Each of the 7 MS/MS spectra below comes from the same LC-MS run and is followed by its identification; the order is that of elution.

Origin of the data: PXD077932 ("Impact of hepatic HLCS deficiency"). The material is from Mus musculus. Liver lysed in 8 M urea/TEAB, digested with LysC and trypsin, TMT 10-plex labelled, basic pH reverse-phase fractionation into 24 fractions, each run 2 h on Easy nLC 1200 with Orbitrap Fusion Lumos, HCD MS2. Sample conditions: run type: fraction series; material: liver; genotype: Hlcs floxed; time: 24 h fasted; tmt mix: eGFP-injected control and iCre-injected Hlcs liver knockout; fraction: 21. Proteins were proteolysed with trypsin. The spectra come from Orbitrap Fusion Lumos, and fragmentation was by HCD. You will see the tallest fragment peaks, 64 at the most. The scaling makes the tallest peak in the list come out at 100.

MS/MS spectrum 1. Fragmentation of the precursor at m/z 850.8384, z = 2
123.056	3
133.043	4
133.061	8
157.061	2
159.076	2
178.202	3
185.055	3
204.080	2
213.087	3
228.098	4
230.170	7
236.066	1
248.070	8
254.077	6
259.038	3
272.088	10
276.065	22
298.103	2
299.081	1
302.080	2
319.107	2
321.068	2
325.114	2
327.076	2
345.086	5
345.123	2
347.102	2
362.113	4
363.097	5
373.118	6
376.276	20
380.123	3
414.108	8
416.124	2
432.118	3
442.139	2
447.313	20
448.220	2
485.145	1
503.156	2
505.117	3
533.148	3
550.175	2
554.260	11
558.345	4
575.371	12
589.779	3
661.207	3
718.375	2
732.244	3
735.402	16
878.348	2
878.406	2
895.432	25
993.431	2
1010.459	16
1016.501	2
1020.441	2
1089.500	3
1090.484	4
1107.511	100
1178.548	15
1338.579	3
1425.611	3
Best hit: DC[+57.0215]SC[+57.0215]APDC[+57.0215]C[+57.0215]QAK[+229.1629], high
Elemental formula: C61[13C]4H106N19[15N]O25S4
Precursor error: -0.2 ppm
Bonds covered: 10 of 11
Species: Mus musculus
Order not shown by the fragments: D1-C2
Annotation:
ion	m/z
immonium C(cam)	133.043
internal PD	213.087
whole tag	230.170
a2	248.070
b2	276.065
internal SC[+57.0215]A	319.107
internal C[+57.0215]C[+57.0215]	321.068
b3-H2O	345.086
b3	363.097
internal PDC[+57.0215]	373.118
y1	376.276
y2	447.313
b4-H2O	505.117
internal PDC[+57.0215]C[+57.0215]	533.148
y7^2+	554.260
y3-NH3	558.345
y3	575.371
y8^2+	589.779
internal PDC[+57.0215]C[+57.0215]Q	661.207
y4-NH3	718.375
internal PDC[+57.0215]C[+57.0215]QA	732.244
y4	735.402
y5-NH3	878.406
y5	895.432
y6-NH3	993.431
y6	1010.459
y7-H2O	1089.500
y7-NH3	1090.484
y7	1107.511
y8	1178.548
y9	1338.579
y10	1425.611

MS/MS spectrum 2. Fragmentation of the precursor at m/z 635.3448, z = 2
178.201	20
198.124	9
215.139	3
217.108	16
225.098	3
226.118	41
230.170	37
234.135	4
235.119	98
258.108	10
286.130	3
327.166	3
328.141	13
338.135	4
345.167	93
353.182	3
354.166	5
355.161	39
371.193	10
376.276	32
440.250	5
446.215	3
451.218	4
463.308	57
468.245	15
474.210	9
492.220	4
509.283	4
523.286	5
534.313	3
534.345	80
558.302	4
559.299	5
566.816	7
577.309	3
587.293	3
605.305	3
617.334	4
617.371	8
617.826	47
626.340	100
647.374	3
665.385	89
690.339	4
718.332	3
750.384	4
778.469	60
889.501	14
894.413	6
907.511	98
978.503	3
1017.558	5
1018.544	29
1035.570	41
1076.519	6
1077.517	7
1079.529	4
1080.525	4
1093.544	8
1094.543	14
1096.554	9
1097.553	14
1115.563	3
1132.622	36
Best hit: HPQELMASK[+229.1629], high
Elemental formula: C52[13C]4H93N14[15N]O16S
Precursor error: +0.0 ppm
Bonds covered: 8 of 8
Species: Mus musculus
Order not shown by the fragments: none
Annotation:
ion	m/z
internal PQ-CO	198.124
b2-H2O	217.108
internal PQ	226.118
whole tag	230.170
b2	235.119
internal QE	258.108
b3-H2O	345.167
internal QEL-H2O	353.182
internal PQE	355.161
internal QEL	371.193
y1	376.276
y2	463.308
internal PQEL	468.245
b4-H2O	474.210
b4	492.220
y7-H2O^2+	509.283
y3	534.345
y8-NH3^2+	558.302
y8^2+	566.816
a5	577.309
b5-H2O	587.293
b5	605.305
p-H2O^2+	626.340
y4-H2O	647.374
y4	665.385
b6-H2O	718.332
y5	778.469
y6-H2O	889.501
b8	894.413
y6	907.511
y7-H2O	1017.558
y7-NH3	1018.544
y7	1035.570
y8	1132.622

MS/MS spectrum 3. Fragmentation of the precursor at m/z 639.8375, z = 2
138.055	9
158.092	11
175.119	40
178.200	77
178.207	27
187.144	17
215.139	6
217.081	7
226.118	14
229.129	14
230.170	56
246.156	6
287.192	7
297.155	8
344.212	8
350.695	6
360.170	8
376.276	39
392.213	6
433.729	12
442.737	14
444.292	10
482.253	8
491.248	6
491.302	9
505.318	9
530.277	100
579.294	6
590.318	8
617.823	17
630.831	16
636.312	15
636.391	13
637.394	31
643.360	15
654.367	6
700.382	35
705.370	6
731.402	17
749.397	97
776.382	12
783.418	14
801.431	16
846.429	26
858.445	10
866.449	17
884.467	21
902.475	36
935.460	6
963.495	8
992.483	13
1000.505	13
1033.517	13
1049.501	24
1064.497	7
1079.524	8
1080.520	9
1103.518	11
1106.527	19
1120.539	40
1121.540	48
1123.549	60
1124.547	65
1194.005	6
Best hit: [+229.1629]-GGADIGTTMAR, high
Elemental formula: C49[13C]4H92N15[15N]O18S
Precursor error: +0.3 ppm
Bonds covered: 9 of 10
Species: Mus musculus
Peptide ends: one end was not made by the enzyme
Order not shown by the fragments: A3-D4
Annotation:
ion	m/z
y1-NH3	158.092
y1	175.119
y2-NH3	229.129
whole tag	230.170
y2	246.156
b1	287.192
b2	344.212
y3-NH3	360.170
b4	530.277
y5	579.294
p-H2O^2+	630.831
y6	636.312
b5	643.360
b6	700.382
y7	749.397
b7-H2O	783.418
b7	801.431
b8-H2O	884.467
b8	902.475
y9	935.460
y10	992.483
b9	1033.517

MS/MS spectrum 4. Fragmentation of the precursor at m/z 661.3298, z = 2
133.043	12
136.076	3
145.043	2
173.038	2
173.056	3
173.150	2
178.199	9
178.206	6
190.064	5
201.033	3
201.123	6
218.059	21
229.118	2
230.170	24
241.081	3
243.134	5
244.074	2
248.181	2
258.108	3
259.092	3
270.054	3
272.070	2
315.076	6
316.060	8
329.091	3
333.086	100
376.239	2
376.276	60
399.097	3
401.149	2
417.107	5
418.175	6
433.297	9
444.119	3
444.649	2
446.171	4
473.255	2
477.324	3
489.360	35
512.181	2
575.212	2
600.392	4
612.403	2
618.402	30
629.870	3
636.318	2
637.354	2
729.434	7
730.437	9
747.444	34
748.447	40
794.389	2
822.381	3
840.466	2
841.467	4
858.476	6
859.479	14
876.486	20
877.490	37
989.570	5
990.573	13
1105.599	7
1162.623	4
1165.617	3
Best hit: C[+57.0215]GDLEEELK[+229.1629], high
Elemental formula: C52[13C]4H93N12[15N]O21S
Precursor error: +1.2 ppm
Bonds covered: 7 of 8
Order not shown by the fragments: C1-G2
Annotation:
ion	m/z
a1	133.043
internal GD	173.056
a2	190.064
internal DL-CO	201.123
b2	218.059
internal DL	229.118
whole tag	230.170
internal EE-H2O	241.081
internal LE	243.134
internal EE	259.092
b3-H2O	315.076
b3	333.086
y1	376.276
a4	418.175
b4	446.171
y2	489.360
b5	575.212
y3-H2O	600.392
y3	618.402
y4-H2O	729.434
y4	747.444
y5-H2O	858.476
y5	876.486
y6	989.570

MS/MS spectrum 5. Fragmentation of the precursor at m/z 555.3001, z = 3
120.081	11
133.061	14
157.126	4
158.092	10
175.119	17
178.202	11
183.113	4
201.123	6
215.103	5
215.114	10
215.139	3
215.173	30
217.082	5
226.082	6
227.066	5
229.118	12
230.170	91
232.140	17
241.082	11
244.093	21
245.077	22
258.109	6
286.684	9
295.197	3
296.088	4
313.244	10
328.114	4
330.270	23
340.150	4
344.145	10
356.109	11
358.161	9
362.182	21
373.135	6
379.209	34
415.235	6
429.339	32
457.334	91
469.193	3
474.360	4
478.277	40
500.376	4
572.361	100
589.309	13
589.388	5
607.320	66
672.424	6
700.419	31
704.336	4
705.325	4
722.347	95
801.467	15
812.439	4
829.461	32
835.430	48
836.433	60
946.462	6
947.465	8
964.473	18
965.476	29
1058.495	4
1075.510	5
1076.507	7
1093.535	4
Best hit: K[+229.1629]VDQELDEVFGR, fairly high; [+229.1629]-KVDQELDEVFGR, very low
Same sequence; the site is what is uncertain.
Elemental formula: C70[13C]4H119N18[15N]O24
Precursor error: +0.3 ppm
Bonds covered: 10 of 11
Order not shown by the fragments: K1-V2
Annotation (first sequence):
ion	m/z
immonium F	120.081
y1-NH3	158.092
y1	175.119
internal LD-CO	201.123
internal VD	215.103
y2-NH3	215.114
internal DE-CO	217.082
internal DE-H2O	227.066
internal LD	229.118
whole tag	230.170
y2	232.140
internal DQ	244.093
internal DE	245.077
internal QE	258.109
b3^2+	286.684
a1	330.270
internal ELD-H2O	340.150
internal DEV	344.145
internal ELD	358.161
y3-NH3	362.182
internal DQE	373.135
y3	379.209
b5^2+	415.235
a2	429.339
b2	457.334
y4	478.277
b3	572.361
y5-H2O	589.309
y5	607.320
a4	672.424
b4	700.419
y6-H2O	704.336
y6-NH3	705.325
y6	722.347
a5	801.467
b5-NH3	812.439
b5	829.461
y7	835.430
y8-H2O	946.462
y8	964.473
y9-NH3	1075.510

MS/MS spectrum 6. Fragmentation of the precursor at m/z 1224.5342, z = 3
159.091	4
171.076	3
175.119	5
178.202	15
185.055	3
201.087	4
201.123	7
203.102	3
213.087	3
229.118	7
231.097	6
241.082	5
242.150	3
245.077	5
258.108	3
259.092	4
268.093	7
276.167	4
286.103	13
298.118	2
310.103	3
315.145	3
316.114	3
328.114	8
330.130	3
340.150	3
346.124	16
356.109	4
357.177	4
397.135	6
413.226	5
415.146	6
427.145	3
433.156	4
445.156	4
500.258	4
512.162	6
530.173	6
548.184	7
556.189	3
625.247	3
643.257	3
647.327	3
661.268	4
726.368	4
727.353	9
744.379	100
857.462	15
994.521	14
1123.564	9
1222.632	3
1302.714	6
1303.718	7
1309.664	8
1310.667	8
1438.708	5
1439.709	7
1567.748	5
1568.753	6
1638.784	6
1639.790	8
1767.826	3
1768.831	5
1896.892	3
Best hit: DSTEDLQVEEDAEEWQEAEESVEHIPFSHTR, high
Elemental formula: C155H227N41O63
Precursor error: -0.3 ppm
Bonds covered: 18 of 30
Species: Mus musculus
Order not shown by the fragments: D1-E4, Q7-Q16
Annotation:
ion	m/z
immonium W	159.091
y1	175.119
b2-H2O	185.055
internal AE	201.087
internal DL-CO	201.123
internal TE-CO	203.102
internal TE-H2O	213.087
internal DL	229.118
internal TE	231.097
internal EE-H2O	241.082
internal LQ	242.150
internal ED	245.077
internal QE	258.108
internal EE	259.092
y2	276.167
b3-H2O	286.103
internal WQ	315.145
internal EDA	316.114
internal TED-H2O	328.114
internal AEE	330.130
internal TED	346.124
internal DLQ	357.177
y3	413.226
b4-H2O	415.146
b4	433.156
internal EEDA	445.156
y4	500.258
b5-H2O	530.173
b5	548.184
b6-H2O	643.257
y5	647.327
b6	661.268
y6-H2O	726.368
y6-NH3	727.353
y6	744.379
y7	857.462
y8	994.521
y9	1123.564
y10	1222.632
y11	1309.664
y11 13C	1310.667
y12	1438.708
y12 13C	1439.709
y13	1567.748
y13 13C	1568.753
y14	1638.784
y14 13C	1639.790
y15	1767.826
y15 13C	1768.831

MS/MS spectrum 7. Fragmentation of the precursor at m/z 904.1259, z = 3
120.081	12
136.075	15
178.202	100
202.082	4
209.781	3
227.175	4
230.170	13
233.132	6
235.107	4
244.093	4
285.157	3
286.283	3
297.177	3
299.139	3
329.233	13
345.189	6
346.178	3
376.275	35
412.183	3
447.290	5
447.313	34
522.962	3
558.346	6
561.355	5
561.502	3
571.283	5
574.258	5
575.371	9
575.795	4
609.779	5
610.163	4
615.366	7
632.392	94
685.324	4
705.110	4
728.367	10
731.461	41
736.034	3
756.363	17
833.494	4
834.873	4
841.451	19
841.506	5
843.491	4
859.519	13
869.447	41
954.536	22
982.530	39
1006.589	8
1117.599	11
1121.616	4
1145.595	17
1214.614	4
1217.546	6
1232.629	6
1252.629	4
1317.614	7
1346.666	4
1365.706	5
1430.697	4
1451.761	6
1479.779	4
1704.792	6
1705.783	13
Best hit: TSRPENAIIYSNNEDFQVGQAK[+229.1629], high
Elemental formula: C114[13C]4H185N32[15N]O40
Precursor error: -0.1 ppm
Bonds covered: 17 of 21
Species: Mus musculus
Order not shown by the fragments: T1-R3, P4-E5, N13-E14
Annotation:
ion	m/z
immonium F	120.081
immonium Y	136.075
internal SN	202.082
internal II	227.175
whole tag	230.170
internal EN	244.093
internal QVG	285.157
b3	345.189
y1	376.275
internal PENA	412.183
y2	447.313
y3-NH3	558.346
b5	571.283
y3	575.371
y4-NH3	615.366
y4	632.392
b6	685.324
a7	728.367
y5	731.461
b7	756.363
a8	841.451
y6	859.519
b8	869.447
a9	954.536
b9	982.530
y7	1006.589
a10	1117.599
y8	1121.616
b10	1145.595
b11-H2O	1214.614
b11	1232.629
y20-H2O^2+	1252.629
b12	1346.666
b15	1704.792